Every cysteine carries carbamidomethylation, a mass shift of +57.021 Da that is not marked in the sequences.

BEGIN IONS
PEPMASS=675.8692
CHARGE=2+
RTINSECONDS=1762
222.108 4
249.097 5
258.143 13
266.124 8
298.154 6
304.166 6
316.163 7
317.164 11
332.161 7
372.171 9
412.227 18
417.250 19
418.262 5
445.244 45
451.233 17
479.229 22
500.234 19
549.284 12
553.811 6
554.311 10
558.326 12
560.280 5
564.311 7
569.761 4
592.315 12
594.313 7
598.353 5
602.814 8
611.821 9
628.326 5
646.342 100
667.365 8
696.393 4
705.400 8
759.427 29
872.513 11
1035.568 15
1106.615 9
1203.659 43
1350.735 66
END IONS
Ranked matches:
1. FPAYLIPHHQK (secure, 99%)
Monoisotopic mass: 1349.7244 Da; Intensity explained: 82%; Cleavages seen: 9 of 10; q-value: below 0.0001; Protein match: Glycosyltransferase (CCNA_01066, A0A0H3C6E6); Position in protein: 74-84; Protein's organism: Caulobacter vibrioides; Order taken from the database: H9-Q10
What each peak is: y3 at 412.227, y4 at 549.284, y5 at 646.342, y6 at 759.427, y7 at 872.513, y8 at 1035.568, y9 at 1106.615, y9^2 at 553.811, y10 at 1203.659, b3 at 316.163, b4 at 479.229, b5 at 592.315, b6 at 705.400, b10^2 at 602.814, y2-NH3 at 258.143, b3-H2O at 298.154, b10-NH3^2 at 594.313, a4 at 451.233, precursor-NH3^2 at 667.365, precursor at 1350.735, internal HQ at 266.124, internal PAY at 332.161, internal PAYL at 445.244, internal PHHQ at 500.234, internal PAYLI at 558.326

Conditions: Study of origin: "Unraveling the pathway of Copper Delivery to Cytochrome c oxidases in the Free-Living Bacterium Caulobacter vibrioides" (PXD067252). Taxonomy: Caulobacter vibrioides NA1000. Sample details: strain: NA1000; material: whole cells. Digestion protease: trypsin. Tandem mass spectra were obtained on timsTOF Pro.